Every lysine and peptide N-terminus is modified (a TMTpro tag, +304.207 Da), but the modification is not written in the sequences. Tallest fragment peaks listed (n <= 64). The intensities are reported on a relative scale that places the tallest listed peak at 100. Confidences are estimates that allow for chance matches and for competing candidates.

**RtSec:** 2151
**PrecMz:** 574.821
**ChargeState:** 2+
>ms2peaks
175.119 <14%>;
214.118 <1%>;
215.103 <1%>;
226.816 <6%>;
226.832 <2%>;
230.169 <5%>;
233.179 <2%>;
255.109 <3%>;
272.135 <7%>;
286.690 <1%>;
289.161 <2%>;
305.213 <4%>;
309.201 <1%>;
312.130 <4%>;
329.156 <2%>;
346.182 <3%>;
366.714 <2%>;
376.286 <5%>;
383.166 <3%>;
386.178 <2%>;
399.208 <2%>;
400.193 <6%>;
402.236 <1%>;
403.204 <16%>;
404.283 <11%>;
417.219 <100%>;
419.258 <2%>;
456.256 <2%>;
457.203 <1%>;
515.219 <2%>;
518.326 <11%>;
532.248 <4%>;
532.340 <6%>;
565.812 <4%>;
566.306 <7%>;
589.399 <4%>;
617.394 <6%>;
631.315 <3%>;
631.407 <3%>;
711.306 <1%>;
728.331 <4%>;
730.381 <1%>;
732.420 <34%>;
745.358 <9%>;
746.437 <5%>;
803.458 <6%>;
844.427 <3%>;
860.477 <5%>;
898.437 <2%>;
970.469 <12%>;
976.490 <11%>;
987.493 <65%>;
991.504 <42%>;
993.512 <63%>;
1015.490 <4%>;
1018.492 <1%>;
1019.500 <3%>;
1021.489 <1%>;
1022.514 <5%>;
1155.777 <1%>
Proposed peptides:
1. VNVDAGNR, probability 0.99
Mods: only the fixed ones | Molecular formula: C41[13C]7H82N14[15N]2O16 | Matched intensity: 47% | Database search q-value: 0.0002 | Observed mass: 1147.627 Da
Annotated peaks: 417.22 = y4; 732.42 = b4; 175.12 = y1; 404.28 = b1; 518.33 = b2; 745.36 = y7; 272.14 = y2-NH3; 566.31 = prec-NH3^2; 617.39 = b3; 803.46 = b5; 400.19 = y4-NH3; 860.48 = b6; 376.29 = a1; 532.25 = y5; 305.21 = cleaved tag; 728.33 = y7-NH3; 565.81 = prec-H2O^2; 589.40 = a3; 631.32 = y6; 346.18 = y3; 515.22 = y5-NH3; 289.16 = y2; 399.21 = y4-H2O; 329.16 = y3-NH3; 214.12 = int(NV); 215.10 = int(VD)

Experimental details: The enzyme used for digestion was trypsin. Spectra from Orbitrap Fusion Lumos.